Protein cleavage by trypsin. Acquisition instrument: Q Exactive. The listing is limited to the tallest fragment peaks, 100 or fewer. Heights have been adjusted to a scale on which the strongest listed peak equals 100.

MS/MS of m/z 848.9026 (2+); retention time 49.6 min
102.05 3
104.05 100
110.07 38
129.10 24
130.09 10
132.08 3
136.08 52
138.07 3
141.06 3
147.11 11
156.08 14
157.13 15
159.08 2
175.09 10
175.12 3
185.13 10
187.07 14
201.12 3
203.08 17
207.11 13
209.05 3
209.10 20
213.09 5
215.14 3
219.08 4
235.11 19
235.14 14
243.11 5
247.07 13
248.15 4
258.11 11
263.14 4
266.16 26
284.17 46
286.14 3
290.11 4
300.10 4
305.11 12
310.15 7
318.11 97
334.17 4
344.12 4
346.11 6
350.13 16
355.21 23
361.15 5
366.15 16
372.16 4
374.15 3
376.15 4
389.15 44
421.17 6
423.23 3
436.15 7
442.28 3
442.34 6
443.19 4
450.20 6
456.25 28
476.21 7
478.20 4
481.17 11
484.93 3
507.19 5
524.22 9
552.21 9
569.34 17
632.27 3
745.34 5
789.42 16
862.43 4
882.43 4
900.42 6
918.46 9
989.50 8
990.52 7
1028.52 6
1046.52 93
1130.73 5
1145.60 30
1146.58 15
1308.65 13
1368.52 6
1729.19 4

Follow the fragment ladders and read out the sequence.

The precursor ion at m/z 848.9026 carries charge 2+, so its neutral mass is 1695.791 Da.

Beginning at water plus a proton (19.018), read the y ions from the C-terminus:
y1 147.11: +128.09 = K
y2 284.17: +137.06 = H
y3 355.21: +71.04 = A
y4 456.25: +101.04 = T
y5 569.34: +113.09 = L/I
y7 789.42: +220.08 = a gap that could be G + Y
y8 918.46: +129.04 = E
y9 989.50: +71.04 = A
y10 1046.52: +57.02 = G
y11 1145.60: +99.08 = V
y12 1308.65: +163.05 = Y
Step from the last y ion to MH+: 388.15 = an unassigned stretch

b series from the N-terminal end, starting value H+ (1.007):
b? 187.07: +186.06 = a gap that could be W, or A + D, or E + G
b? 318.11: +131.04 = M
b? 389.15: +71.04 = A
b? 552.21: +163.06 = Y

That gives <gap 186.06>MAYVGAE<gap 220.08>LTAHK; these steps do not settle the rest. Any L could be I.

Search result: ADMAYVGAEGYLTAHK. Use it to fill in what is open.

The gap of 186.06 is AD, calculated 186.064.
The gap of 220.08 is GY, calculated 220.085.
Its calculated mass is 1695.793 Da, and the precursor gives 1695.791.

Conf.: high, 99%
Peaks accounted for: immonium E (102.05) | immonium M (104.05) | immonium H (110.07) | y1-H2O (129.10) | y1-NH3 (130.09) | immonium Y (136.08) | y1 (147.11) | a2 (159.08) | MA-CO internal (175.09) | b2 (187.07) | MA internal (203.08) | AY-CO internal (207.11) | AH internal (209.10) | LT internal (215.14) | DM-CO internal (219.08) | AY internal (235.11) | YV-CO internal (235.14) | DM internal (247.07) | GAE internal (258.11) | YV internal (263.14) | y2-H2O (266.16) | y2 (284.17) | a3 (290.11) | b3-H2O (300.10) | TAH internal (310.15) | b3 (318.11) | AYV internal (334.17) | EGY internal (350.13) | y3 (355.21) | a4 (361.15) | MAY internal (366.15) | b4 (389.15) | AEGY internal (421.17) | LTAH internal (423.23) | y4 (456.25) | DMAY internal (481.17) | b5 (552.21) | y5 (569.34) | y7 (789.42) | y8 (918.46) | y9 (989.50) | y10-H2O (1028.52) | y10 (1046.52) | y11 (1145.60) | y12 (1308.65)